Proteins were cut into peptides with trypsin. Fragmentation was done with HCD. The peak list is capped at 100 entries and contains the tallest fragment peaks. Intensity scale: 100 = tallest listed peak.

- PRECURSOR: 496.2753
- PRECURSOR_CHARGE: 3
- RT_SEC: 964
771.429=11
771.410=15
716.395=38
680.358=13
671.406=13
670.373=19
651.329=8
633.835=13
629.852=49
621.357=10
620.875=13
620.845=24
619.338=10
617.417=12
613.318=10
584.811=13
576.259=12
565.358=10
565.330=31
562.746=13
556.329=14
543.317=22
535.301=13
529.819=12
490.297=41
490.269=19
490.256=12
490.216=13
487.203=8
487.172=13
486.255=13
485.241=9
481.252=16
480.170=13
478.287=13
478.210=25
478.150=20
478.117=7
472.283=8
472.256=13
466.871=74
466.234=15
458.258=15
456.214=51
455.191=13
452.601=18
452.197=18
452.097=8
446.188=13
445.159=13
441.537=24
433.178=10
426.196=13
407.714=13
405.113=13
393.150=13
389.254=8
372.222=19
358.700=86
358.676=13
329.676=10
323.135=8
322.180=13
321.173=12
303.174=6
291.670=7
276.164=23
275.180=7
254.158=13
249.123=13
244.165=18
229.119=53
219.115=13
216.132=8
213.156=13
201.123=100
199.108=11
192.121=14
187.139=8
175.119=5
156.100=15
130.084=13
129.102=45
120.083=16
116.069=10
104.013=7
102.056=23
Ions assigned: 175.119 is y1 +R; 276.164 is y2 +T; 389.254 is y3 +L; 490.297 is y4 +T; 619.338 is y5 +E; 716.395 is y6 +P; 358.700 is y6++; 529.819 is y9++ +KLT; 565.330 is y10++ +A; 629.852 is y11++ +E; 229.119 is b2 +DL; 670.373 is b6; 771.429 is b7 +T; 372.222 is y3-NH3; 472.283 is y4-H2O; 556.329 is y10-H2O++; 620.845 is y11-H2O++; 490.256 is b9-H2O++; 201.123 is a2; 490.269 is prec-H2O+++; 102.056 is imm. E
Best candidate: DLEAKLTPETLTR
How sure: 99%
Mods: none; Monoisotopic mass: 1485.8039 Da; Precursor mass error: +0.1 ppm; Explained intensity: 38%; Residues whose order the peaks leave open: D1-L2, K5-L6